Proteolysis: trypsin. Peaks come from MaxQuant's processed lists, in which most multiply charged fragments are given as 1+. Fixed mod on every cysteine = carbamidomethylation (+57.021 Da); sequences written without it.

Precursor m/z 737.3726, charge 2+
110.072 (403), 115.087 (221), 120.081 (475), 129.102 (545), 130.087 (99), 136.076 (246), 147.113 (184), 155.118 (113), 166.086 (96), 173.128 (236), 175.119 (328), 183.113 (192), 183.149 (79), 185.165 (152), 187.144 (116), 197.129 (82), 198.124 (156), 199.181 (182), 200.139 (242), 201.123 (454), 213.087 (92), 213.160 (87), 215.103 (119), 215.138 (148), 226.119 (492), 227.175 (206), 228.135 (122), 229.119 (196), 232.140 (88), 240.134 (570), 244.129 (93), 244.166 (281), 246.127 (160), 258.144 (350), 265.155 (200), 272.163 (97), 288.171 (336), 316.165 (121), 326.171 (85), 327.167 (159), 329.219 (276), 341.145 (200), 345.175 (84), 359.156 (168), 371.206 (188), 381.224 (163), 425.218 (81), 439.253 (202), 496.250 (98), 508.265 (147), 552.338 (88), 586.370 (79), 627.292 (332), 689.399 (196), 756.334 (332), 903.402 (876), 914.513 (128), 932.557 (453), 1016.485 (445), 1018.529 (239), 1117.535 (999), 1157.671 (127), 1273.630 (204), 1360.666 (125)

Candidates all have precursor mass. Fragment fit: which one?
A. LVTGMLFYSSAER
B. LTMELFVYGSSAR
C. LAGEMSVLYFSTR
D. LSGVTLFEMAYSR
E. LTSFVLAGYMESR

Option D: LSGVTLFEMAYSR. Matched b and y ions by option: 3 for A, 3 for B, 2 for C, 12 for D and 3 for E.

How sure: very high, 99%
Matched peaks: 175.119 [y1], 425.218 [y3], 496.250 [y4], 627.292 [y5], 756.334 [y6], 903.402 [y7], 1016.485 [y8], 1117.535 [y9], 1273.630 [y11], 1360.666 [y12], 201.123 [b2], 258.144 [b3], 183.113 [b2-H2O], 240.134 [b3-H2O], 173.128 [a2], 187.144 [TL-CO internal], 197.129 [TL-H2O internal], 215.138 [TL internal], 226.119 [SGV-H2O internal], 244.129 [SGV internal], 345.175 [SGVT internal], 120.081 [imm(F)], 136.076 [imm(Y)]